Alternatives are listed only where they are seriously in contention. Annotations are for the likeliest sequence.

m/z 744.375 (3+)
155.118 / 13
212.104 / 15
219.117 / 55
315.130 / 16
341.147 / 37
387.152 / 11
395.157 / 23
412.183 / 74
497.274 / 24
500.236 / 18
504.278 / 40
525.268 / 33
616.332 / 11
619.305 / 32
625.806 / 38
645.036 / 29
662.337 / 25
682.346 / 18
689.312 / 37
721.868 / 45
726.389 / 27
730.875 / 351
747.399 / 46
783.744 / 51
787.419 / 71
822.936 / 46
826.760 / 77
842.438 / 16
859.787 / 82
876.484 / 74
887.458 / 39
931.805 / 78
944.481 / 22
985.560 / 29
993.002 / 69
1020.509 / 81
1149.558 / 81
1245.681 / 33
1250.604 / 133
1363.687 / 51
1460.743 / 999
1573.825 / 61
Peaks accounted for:
  212.10 internal-PN
  219.12 a(2)
  315.13 internal-NEA
  341.15 internal-PNE
  412.18 internal-PNEA
  504.28 y(4)
  525.27 internal-PNEAL
  619.31 y(5)
  625.81 y(10)^2
  662.34 y(17)^3
  682.35 y(11)^2
  721.87 y(12)-H2O^2
  730.88 y(12)^2
  747.40 y(6)
  787.42 y(13)^2
  822.94 y(14)^2
  887.46 y(15)^2
  944.48 y(16)^2
  993.00 y(17)^2
  1020.51 y(8)
  1149.56 y(9)
  1250.60 y(10)
  1363.69 y(11)
  1460.74 y(12)
  1573.83 y(13)
ID: M[+15.9949]VPNEALPLTEC[+57.0215]LKDTVER
Estimated confidence: very strong
Chemical formula: C94H159N25O33S2; Calculated mass: 2230.0974 Da; Bond coverage: 13 of 18; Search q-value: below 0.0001; Neutral mass: 2230.103 Da

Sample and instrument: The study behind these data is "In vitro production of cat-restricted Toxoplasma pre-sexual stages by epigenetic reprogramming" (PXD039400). Species listed for the study: Homo sapiens and Toxoplasma gondii RH. The sample: strain: RH AP2XII-1 mAID / AP2XI-2 mAID; material: infected human foreskin fibroblast cells; genotype: AP2XII-1 and AP2XI-2 conditional double knockdown (auxin-inducible degron); treatment: indole-3-acetic acid (AP2 depletion); time: 48 h; medium: DMEM with 10% fetal bovine serum. Enzymatic digestion was performed using trypsin. Instrument of acquisition: Q Exactive HF.